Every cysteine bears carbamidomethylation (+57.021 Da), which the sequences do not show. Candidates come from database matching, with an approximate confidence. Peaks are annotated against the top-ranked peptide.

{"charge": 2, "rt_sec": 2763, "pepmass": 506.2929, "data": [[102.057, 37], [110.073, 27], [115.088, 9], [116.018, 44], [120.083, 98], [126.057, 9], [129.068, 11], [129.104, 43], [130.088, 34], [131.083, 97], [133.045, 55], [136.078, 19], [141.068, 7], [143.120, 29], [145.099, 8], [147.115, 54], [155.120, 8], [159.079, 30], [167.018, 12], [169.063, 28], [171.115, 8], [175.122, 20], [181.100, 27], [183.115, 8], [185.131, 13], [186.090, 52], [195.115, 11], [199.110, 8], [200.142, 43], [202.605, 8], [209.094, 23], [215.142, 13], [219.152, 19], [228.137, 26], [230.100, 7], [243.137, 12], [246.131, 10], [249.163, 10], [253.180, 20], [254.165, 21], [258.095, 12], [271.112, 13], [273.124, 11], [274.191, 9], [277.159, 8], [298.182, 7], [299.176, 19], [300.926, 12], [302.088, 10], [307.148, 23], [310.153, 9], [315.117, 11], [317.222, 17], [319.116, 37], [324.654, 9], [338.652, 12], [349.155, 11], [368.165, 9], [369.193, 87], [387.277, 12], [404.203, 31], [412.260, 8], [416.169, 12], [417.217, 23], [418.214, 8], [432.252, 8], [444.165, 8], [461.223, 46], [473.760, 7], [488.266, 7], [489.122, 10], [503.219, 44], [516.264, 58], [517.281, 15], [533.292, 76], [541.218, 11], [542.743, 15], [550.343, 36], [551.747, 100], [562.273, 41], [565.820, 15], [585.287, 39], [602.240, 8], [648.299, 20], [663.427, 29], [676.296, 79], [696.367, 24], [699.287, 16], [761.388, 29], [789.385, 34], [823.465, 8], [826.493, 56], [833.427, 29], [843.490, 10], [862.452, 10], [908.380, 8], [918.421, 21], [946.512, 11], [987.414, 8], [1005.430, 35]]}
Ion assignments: {"y1": 175.122, "y2": 274.191, "y3": 387.277, "y4": 550.343, "y5": 663.427, "y6": 826.493, "b2": 186.090, "b3": 349.155, "b2-NH3": 169.063, "Imm-Y": 136.078}
Putative peptide: GQYLYLVR
Probability correct: 45%
Other contenders: GQYLYIVR [45%]
The sequence fits with Ile and with Leu.
Another precursor seems to contribute: SANIALIHYTDGIK (3+), giving y1 147.115, b2 159.079, b3 273.124, y3 317.222, y4 432.252, y6 696.367, y7 833.427, y8 946.512

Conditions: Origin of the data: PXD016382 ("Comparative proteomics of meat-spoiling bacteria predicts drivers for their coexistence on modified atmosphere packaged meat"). The sample: material: bacterial cells; medium: meat simulation medium; time: exponential growth phase. The sample was digested using trypsin. The peptide ions were fragmented by HCD; the mass spectrometer was Q Exactive HF-X.